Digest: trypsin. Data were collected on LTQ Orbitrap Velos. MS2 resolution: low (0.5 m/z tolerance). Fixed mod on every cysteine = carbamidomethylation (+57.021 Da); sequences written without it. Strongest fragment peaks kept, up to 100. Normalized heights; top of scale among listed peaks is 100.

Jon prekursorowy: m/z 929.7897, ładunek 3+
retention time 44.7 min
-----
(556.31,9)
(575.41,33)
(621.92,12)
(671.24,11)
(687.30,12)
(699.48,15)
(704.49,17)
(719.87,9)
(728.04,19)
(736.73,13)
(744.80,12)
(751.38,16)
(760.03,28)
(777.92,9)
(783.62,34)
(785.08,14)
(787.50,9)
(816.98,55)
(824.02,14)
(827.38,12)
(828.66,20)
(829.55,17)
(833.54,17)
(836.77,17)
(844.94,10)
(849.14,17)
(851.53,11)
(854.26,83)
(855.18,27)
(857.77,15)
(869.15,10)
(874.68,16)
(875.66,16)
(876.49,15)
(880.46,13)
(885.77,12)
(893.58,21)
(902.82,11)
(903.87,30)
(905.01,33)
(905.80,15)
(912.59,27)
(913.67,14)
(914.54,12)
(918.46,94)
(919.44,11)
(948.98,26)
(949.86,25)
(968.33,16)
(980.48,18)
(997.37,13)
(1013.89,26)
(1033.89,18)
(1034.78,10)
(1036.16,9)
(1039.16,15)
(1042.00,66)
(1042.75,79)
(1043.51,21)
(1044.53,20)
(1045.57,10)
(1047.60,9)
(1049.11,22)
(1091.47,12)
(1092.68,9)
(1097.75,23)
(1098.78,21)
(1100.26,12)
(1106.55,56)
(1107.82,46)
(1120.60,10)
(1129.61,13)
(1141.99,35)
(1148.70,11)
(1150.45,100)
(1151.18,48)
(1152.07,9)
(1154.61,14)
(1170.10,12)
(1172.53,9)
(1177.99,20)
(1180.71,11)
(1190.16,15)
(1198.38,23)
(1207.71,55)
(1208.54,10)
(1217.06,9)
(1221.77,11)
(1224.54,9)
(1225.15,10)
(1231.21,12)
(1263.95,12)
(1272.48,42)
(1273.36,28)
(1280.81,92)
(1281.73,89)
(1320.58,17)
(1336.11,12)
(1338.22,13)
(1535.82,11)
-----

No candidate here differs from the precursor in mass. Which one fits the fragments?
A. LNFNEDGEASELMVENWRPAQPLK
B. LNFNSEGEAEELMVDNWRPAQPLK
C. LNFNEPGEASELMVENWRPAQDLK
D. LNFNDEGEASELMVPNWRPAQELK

Choice B, LNFNSEGEAEELMVDNWRPAQPLK.

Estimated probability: 99%
Peak assignments: 556.31 y5, 1224.54 y10, 728.04 y12^2 +MV, 849.14 y14^2 +EL, 948.98 y16^2 +AE, 1042.00 y18^2 +GE, 1106.55 y19^2 +E, 1150.45 y20^2 +S, 1280.81 y22^2 +FN, 854.26 y22^3, 1091.47 b10, 687.30 b6-H2O